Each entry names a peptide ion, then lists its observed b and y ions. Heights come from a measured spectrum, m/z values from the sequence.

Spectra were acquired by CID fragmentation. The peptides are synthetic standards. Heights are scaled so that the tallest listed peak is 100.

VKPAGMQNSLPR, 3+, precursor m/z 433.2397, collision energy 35
	(228.171 15) (b2+)
	(272.172 10) (y2+)
	(292.665 1) (b6++)
	(293.669 2) (y5++)
	(325.223 1) (b3+)
	(356.694 11) (b7++)
	(357.698 5) (y6++)
	(385.256 10) (y3+)
	(396.261 1) (b4+)
	(413.716 5) (b8++)
	(423.219 3) (y7++)
	(451.729 2) (y8++)
	(457.232 5) (b9++)
	(472.288 9) (y4+)
	(513.774 2) (b10++)
	(535.774 100) (y10++)
	(584.323 7) (b6+)
	(586.331 14) (y5+)
	(599.822 3) (y11++)
	(712.381 2) (b7+)
	(714.389 2) (y6+)

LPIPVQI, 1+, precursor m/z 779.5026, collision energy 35
	(260.160 10) (y2+)
	(324.228 2) (b3+)
	(359.229 1) (y3+)
	(421.281 2) (b4+)
	(456.282 100) (y4+)
	(520.349 10) (b5+)
	(569.366 12) (y5+)
	(648.408 22) (b6+)
	(666.419 9) (y6+)

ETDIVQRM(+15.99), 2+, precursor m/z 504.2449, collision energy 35
	(166.053 16) (y1+)
	(231.098 2) (b2+)
	(322.154 35) (y2+)
	(331.686 2) (y5++)
	(346.124 5) (b3+)
	(389.200 5) (y6++)
	(421.722 6) (b7++)
	(439.724 4) (y7++)
	(450.213 86) (y3+)
	(459.209 10) (b4+)
	(549.281 100) (y4+)
	(558.277 9) (b5+)
	(662.365 6) (y5+)
	(686.336 4) (b6+)
	(777.392 11) (y6+)
	(842.437 15) (b7+)

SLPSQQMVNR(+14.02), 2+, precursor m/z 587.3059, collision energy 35
	(303.178 2) (y2+)
	(487.248 100) (y8++)
	(513.267 1) (b5+)
	(533.286 2) (y4+)
	(543.790 1) (y9++)
	(661.345 2) (y5+)
	(973.488 5) (y8+)

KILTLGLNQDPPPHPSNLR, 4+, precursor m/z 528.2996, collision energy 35
	(175.119 3) (y1+)
	(201.627 1) (y3++)
	(242.186 8) (b2+)
	(274.152 3) (y7+++)
	(285.205 2) (b5++)
	(288.203 1) (y2+)
	(293.669 4) (y5++)
	(313.715 1) (b6++)
	(338.854 24) (y9+++)
	(355.270 9) (b3+)
	(370.257 5) (b7++)
	(377.196 3) (y10+++)
	(402.246 1) (y3+)
	(410.725 2) (y7++)
	(419.883 6) (y11+++)
	(427.279 8) (b8++)
	(456.318 5) (b4+)
	(457.897 25) (y12+++)
	(459.251 10) (y8++)
	(489.278 3) (y4+)
	(491.308 25) (b9++)
	(495.592 4) (y13+++)
	(507.778 100) (y9++)
	(508.956 7) (b14+++)
	(514.599 12) (y14+++)
	(541.307 4) (b15+++)
	(548.822 33) (b10++)
	(552.294 2) (y15+++)
	(565.291 30) (y10++)
	(569.402 13) (b5+)
	(570.318 7) (b16+++)
	(586.331 6) (y5+)
	(623.671 15) (y17+++)
	(626.424 8) (b6+)
	(629.320 12) (y11++)
	(646.027 1) (b18+++)
	(661.365 3) (y18+++)
	(686.342 13) (y12++)
	(739.508 13) (b7+)
	(742.884 5) (y13++)
	(762.930 1) (b14++)
	(820.442 1) (y7+)
	(853.551 3) (b8+)
	(854.973 3) (b16++)
	(917.495 3) (y8+)
	(1096.636 2) (b10+)

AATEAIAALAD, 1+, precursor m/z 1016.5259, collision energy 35
	(557.293 7) (b6+)
	(628.330 10) (b7+)
	(644.361 1) (y7+)
	(699.367 44) (b8+)
	(812.451 84) (b9+)
	(874.452 1) (y9+)
	(883.488 100) (b10+)
	(945.489 7) (y10+)

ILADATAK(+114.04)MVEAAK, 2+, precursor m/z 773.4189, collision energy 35
	(227.175 6) (b2+)
	(289.187 12) (y3+)
	(298.213 5) (b3+)
	(413.239 15) (b4+)
	(418.230 23) (y4+)
	(445.742 3) (y7++)
	(481.260 3) (y8++)
	(484.277 8) (b5+)
	(515.273 3) (b9++)
	(517.298 17) (y5+)
	(531.784 10) (y9++)
	(564.808 1) (b10++)
	(567.303 25) (y10++)
	(585.324 11) (b6+)
	(624.816 31) (y11++)
	(629.329 3) (b11++)
	(648.339 37) (y6+)
	(656.361 15) (b7+)
	(660.335 89) (y12++)
	(664.848 3) (b12++)
	(700.366 18) (b13++)
	(716.877 100) (y13++)
	(890.476 47) (y7+)
	(898.499 23) (b8+)
	(961.514 45) (y8+)
	(1029.540 13) (b9+)
	(1062.561 54) (y9+)
	(1128.608 18) (b10+)
	(1133.598 27) (y10+)
	(1248.625 14) (y11+)
	(1257.651 13) (b11+)
	(1319.662 24) (y12+)
	(1328.688 7) (b12+)
	(1399.725 18) (b13+)

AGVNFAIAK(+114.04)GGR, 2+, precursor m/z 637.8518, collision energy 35
	(228.134 2) (b3+)
	(232.140 3) (y2+)
	(289.162 39) (y3+)
	(342.177 7) (b4+)
	(358.214 1) (y6++)
	(467.267 3) (y8++)
	(489.246 16) (b5+)
	(522.285 1) (b10++)
	(524.288 30) (y9++)
	(531.300 43) (y4+)
	(560.283 16) (b6+)
	(573.823 13) (y10++)
	(602.337 100) (y5+)
	(673.367 19) (b7+)
	(715.421 56) (y6+)
	(744.404 12) (b8+)
	(786.458 70) (y7+)
	(933.526 25) (y8+)
	(986.542 31) (b9+)
	(1043.563 5) (b10+)
	(1047.569 8) (y9+)
	(1100.585 3) (b11+)